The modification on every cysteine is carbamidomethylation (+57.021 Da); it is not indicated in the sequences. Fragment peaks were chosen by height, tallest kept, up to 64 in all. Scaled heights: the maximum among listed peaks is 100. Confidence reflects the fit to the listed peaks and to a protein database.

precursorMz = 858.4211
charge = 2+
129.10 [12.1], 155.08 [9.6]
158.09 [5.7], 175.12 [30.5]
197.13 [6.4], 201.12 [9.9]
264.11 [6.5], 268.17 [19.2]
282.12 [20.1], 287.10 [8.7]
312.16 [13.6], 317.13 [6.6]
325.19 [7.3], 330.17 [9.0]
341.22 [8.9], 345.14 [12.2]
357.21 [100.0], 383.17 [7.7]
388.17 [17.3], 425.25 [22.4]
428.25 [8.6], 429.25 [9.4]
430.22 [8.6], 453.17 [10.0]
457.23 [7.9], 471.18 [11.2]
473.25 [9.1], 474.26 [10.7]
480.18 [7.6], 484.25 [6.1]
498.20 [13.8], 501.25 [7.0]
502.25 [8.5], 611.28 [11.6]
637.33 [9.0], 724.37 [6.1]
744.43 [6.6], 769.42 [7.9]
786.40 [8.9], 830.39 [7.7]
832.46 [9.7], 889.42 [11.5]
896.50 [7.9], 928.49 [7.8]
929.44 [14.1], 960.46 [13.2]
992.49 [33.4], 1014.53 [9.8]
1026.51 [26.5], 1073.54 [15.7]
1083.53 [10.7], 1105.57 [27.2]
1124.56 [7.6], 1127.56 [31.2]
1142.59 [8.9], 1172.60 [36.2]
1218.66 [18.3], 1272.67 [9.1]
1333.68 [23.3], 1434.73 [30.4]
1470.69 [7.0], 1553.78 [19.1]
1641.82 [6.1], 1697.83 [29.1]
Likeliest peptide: SGHTDLLCTLNTLDR
Conf.: 99%
Next best: nothing close
Calculated monoisotopic mass: 1714.8308 Da | Bonds covered: 8 of 14 | From protein: Oligo-1,6-glucosidase (malL2, A0ABY3Z7R1) | Measured neutral mass: 1714.828 Da | Stretches of unproven order: S1-G2, T9-D14
Assigned peaks: 158.09: y1-NH3, 175.12: y1, 264.11: b3-H2O, 282.12: b3, 312.16: TDL-H2O internal, 330.17: TDL internal, 383.17: b4, 480.18: b5-H2O, 498.20: b5, 611.28: b6, 724.37: b7, 786.40: y13^2+, 832.46: y7, 992.49: y8, 1105.57: y9, 1218.66: y10, 1333.68: y11, 1434.73: y12, 1553.78: y13-H2O

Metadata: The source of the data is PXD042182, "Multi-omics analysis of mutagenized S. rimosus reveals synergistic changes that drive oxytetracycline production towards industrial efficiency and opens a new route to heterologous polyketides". The biological source of the sample is Streptomyces rimosus subsp. rimosus. Sample details: material: cells. The peptides come from proteins digested with trypsin. Run on Q Exactive HF. Where isotope peaks gave a fragment's charge, it was converted to its singly charged m/z.